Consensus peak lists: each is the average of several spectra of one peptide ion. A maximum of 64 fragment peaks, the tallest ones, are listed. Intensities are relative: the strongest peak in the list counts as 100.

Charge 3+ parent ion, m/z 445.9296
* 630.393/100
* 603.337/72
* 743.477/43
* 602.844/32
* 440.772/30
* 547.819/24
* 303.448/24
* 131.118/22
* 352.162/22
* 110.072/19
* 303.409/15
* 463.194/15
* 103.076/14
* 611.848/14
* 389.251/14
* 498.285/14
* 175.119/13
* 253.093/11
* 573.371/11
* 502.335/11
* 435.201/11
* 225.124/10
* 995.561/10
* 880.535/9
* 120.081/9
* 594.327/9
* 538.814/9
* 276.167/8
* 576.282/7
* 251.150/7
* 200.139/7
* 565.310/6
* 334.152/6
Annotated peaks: Imm-H 110.072; y1+ 175.119; b2-NH3+ 225.124; int HL 251.150; int DH 253.093; y2+ 276.167; int VDH 352.162; y3+ 389.251; y8++ 440.772; y9++ 498.285; y4+ 502.335; y10-H2O++ 538.814; y10++ 547.819; y5+ 573.371; b5-NH3+ 576.282; y11-H2O++ 602.844; y11-NH3++ 603.337; y11++ 611.848; y6+ 630.393; y7+ 743.477; y8+ 880.535; y9+ 995.561
Shortlist:
1. IQVDHLGALLTR [high, 99%]
Mods: none
Molecular formula: C59H102N18O17
Theoretical neutral mass: 1334.7670 Da
Organism: Escherichia coli
Stretches of unproven order: none

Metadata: Organism of origin: Escherichia coli. How were the ions fragmented? By HCD.